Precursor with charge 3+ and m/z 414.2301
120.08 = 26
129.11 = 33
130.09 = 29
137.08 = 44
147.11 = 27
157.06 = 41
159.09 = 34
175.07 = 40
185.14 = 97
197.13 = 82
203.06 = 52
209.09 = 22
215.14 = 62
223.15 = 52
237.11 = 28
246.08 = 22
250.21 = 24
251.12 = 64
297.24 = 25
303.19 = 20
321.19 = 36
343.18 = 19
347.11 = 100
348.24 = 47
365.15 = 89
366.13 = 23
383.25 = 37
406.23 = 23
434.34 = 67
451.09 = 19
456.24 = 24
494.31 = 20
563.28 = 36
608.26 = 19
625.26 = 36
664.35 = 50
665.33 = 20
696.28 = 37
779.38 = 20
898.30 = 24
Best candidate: HLNPDTELK[Label:13C(6)15N(2)]R[Label:13C(6)15N(4)], 99%
Elemental formula: C40[13C]12H87N11[15N]6O17
Precursor error: -0.5 ppm
Intensity explained: 43%
Source protein: Ribosome quality control complex subunit TCF25 (TCF25, Q9BQ70)
Organism: Homo sapiens
Neutral mass: 1239.668 Da
Order taken from the database: H1-L2
Ion assignments:
185.14 → y1
321.19 → y2
434.34 → y3
563.28 → y4
664.35 → y5
779.38 → y6
251.12 → b2
365.15 → b3
303.19 → y2-H2O
347.11 → b3-H2O
223.15 → a2
366.13 → b3 M+1
665.33 → y5 M+1

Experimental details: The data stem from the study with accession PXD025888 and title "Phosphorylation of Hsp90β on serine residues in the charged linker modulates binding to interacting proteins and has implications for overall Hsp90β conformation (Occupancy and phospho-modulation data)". Sampled organism(s): Homo sapiens. Spectrometer: Orbitrap Fusion. Fragment m/z values are accurate only to about 0.5.